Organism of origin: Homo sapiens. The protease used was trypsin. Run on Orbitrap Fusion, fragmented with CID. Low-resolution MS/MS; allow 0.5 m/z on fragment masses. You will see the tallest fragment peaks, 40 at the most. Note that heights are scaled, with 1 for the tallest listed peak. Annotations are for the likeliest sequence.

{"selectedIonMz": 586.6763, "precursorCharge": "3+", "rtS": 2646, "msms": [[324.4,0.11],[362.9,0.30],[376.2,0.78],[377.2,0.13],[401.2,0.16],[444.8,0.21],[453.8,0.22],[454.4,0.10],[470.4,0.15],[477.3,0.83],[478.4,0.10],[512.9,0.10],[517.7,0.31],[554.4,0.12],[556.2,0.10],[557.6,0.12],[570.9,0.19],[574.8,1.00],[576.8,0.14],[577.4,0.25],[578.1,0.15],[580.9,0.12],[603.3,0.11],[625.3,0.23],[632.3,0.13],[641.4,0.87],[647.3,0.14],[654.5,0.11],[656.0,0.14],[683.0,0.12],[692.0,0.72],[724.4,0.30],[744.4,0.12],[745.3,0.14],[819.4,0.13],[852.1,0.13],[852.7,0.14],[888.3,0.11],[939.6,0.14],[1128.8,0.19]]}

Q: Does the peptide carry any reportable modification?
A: Yes, the peptide is modified: a TMT 6/10/11-plex tag on the N-terminus, acetylation on K11 and a TMT 6/10/11-plex tag on K13.

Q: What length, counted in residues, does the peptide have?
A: It contains 13 residues.

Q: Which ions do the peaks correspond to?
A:
376.2 → y1 +K(+229.16)
477.3 → y2 +T
647.3 → y3 +K(+42.01)
324.4 → y3++
819.4 → y5 +GD
453.8 → y6++ +S
517.7 → y7++ +Q
554.4 → b4
625.3 → b5 +A
724.4 → b6 +V
362.9 → b6++
939.6 → b8 +QS
470.4 → b8++
556.2 → b10++ +GD
641.4 → b11++ +K(+42.01)
692.0 → b12++ +T
744.4 → y4-H2O
745.3 → y4-NH3
444.8 → y6-H2O++
632.3 → b11-H2O++
683.0 → b12-H2O++
580.9 → parent-H2O+++
377.2 → y1 isotope
478.4 → y2 isotope

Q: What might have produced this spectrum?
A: (+229.16)-GPGLAVQSGDK(+42.01)TK(+229.16) - 99%